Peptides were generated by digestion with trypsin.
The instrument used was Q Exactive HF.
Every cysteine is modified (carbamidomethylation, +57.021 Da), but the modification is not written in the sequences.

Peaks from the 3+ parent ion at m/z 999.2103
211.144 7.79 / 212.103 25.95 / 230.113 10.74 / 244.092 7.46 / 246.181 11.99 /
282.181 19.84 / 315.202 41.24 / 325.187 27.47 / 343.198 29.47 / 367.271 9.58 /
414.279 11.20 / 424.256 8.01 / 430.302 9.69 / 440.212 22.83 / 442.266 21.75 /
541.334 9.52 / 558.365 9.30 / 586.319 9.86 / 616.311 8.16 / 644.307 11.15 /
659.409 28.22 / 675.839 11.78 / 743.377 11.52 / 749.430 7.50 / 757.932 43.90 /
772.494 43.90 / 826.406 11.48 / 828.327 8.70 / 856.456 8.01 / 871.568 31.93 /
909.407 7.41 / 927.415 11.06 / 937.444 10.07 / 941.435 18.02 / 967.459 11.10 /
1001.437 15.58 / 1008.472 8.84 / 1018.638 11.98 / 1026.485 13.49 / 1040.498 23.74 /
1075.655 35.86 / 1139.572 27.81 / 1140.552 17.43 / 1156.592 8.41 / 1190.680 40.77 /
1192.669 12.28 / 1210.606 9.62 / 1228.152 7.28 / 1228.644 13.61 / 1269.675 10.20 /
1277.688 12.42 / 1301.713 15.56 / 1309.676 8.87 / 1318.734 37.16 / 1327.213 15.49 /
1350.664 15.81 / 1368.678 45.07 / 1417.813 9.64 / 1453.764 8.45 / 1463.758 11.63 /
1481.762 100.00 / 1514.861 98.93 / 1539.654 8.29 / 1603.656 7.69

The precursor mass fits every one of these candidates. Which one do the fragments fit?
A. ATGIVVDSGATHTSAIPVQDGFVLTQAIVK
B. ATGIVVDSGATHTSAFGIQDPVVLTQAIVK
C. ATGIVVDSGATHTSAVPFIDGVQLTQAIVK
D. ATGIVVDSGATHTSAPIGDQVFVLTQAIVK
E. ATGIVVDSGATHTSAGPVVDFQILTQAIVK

Option A, ATGIVVDSGATHTSAIPVQDGFVLTQAIVK. Matched fragment ions of the b and y series: 23 for A, 15 for B, 14 for C, 17 for D and 14 for E.

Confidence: 99%
Assigned peaks: 211.144 = internal IP | 212.103 = b3-18 | 230.113 = b3 | 244.092 = internal QD | 246.181 = y2 | 282.181 = internal AIP | 315.202 = a4 | 325.187 = b4-18 | 343.198 = b4 | 424.256 = b5-18 | 430.302 = y4 | 440.212 = internal PVQD | 442.266 = b5 | 541.334 = b6 | 558.365 = y5 | 644.307 = internal PVQDGF | 659.409 = y6 | 675.839 = b15-18^2 | 749.430 = y14-17^2 | 757.932 = y14^2 | 772.494 = y7 | 871.568 = y8 | 1018.638 = y9 | 1075.655 = y10 | 1190.680 = y11 | 1210.606 = b13 | 1228.152 = y24^2 | 1228.644 = y24^2 13C | 1277.688 = y25^2 | 1301.713 = y12-17 | 1318.734 = y12 | 1327.213 = y26^2 | 1350.664 = b15-18 | 1368.678 = b15 | 1417.813 = y13 | 1453.764 = a16 | 1463.758 = b16-18 | 1481.762 = b16 | 1514.861 = y14